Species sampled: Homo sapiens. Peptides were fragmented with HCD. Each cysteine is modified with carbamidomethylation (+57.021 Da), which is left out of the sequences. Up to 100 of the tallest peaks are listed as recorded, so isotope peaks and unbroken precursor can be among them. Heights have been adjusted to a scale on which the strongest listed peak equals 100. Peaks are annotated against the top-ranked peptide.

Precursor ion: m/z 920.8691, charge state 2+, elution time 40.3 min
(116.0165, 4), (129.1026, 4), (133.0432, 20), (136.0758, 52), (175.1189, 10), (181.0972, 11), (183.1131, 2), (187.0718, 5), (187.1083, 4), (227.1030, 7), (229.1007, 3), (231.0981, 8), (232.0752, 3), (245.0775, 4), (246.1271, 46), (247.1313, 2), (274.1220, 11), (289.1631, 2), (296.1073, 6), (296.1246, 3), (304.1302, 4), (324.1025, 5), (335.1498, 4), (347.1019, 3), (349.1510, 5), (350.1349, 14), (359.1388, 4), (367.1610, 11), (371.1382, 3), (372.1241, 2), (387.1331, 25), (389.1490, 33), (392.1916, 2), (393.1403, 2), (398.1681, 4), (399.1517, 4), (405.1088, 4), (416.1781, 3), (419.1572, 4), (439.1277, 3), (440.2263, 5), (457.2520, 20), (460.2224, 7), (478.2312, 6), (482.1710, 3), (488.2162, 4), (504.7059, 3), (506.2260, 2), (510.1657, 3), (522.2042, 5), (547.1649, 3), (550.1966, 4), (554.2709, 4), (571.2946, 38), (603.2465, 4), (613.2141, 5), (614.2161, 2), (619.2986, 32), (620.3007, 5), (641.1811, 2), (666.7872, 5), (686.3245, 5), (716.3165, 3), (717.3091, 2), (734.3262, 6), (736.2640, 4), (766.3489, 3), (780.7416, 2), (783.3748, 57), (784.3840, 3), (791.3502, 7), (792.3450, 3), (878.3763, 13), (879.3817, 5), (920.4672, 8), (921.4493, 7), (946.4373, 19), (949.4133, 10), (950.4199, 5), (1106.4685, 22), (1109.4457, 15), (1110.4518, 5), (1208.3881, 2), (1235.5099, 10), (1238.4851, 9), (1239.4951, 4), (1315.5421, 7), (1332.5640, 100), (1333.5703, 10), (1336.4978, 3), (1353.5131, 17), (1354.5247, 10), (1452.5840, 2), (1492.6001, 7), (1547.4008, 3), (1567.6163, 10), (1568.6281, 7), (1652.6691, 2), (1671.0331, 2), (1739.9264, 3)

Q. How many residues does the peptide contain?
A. 16 amino acid residues.

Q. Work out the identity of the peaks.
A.
ion	m/z
a2	246.1271
b3	389.1490
y5	619.2986
a1	133.0432
y12	1353.5131
y10	1109.4457
y8	878.3763
b2	274.1220
y14	1567.6163
y1	175.1189
y9	949.4133
y12+i	1354.5247
y11	1238.4851
y14+i	1568.6281
y7	791.3502
a4	460.2224
y6	734.3262
y8+i	879.3817
y9+i	950.4199
y10+i	1110.4518
y5+i	620.3007
y11+i	1239.4951
b5	603.2465
y2	335.1498
b4	488.2162
int DEC	405.1088
y12-NH3	1336.4978
b3-H2O	371.1382
a2+i	247.1313
y13	1452.5840

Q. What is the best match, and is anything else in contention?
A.
- CIDVDECASGN[+0.9840]GNLCR	near certain, 99%
Likely interfering peptide: ADYCPECYPDNPANR, 2+, precursor 921.37. Ions: b2 187.0718, y2 289.1631, b3 350.1349, y4 457.2520, b4 510.1657, y5 571.2946, y6 686.3245, b6 736.2640, y7 783.3748, y8 946.4373, y9 1106.4685, y10 1235.5099, y11 1332.5640, y12 1492.6001